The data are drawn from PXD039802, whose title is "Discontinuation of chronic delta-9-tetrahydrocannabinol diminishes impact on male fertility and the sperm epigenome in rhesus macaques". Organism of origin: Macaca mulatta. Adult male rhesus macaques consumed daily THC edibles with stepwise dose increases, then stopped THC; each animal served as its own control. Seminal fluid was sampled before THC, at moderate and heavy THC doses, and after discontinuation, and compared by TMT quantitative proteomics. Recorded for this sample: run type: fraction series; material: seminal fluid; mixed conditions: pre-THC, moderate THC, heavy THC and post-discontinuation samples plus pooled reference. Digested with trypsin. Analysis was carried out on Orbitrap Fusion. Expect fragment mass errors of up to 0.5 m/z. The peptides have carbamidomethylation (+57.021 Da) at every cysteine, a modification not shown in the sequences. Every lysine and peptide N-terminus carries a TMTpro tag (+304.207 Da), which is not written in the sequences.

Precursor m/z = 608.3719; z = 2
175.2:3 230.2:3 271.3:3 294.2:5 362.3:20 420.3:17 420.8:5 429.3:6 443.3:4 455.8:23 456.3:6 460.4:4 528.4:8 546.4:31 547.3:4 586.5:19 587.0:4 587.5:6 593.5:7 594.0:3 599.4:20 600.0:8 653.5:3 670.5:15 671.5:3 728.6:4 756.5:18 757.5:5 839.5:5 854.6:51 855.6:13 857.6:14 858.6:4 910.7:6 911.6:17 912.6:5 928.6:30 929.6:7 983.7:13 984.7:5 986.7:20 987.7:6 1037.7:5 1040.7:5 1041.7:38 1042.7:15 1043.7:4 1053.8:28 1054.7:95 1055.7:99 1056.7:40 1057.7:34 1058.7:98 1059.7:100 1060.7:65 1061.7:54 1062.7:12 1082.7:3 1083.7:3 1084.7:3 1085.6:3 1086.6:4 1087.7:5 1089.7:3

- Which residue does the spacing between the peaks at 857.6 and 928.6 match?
  Subtraction gives 71.0, which matches the residue mass of alanine (A) (71.0).

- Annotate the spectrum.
  175.2 → y1+
271.3 → y2-NH3+
362.3 → b1+
443.3 → y4-NH3+
460.4 → y4+
528.4 → b3-H2O+
546.4 → b3+
547.3 → b3+ M+1
599.4 → p-H2O++
653.5 → y6-NH3+
670.5 → y6+
671.5 → y6+ M+1
728.6 → a5+
756.5 → b5+
839.5 → b6-H2O+
854.6 → y8+
855.6 → y8+ M+1
857.6 → b6+
858.6 → b6+ M+1
910.7 → b7-H2O+
928.6 → b7+
929.6 → b7+ M+1
1041.7 → b8+
1042.7 → b8+ M+1

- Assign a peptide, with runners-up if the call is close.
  {"GPSPLTAIR": "confident"}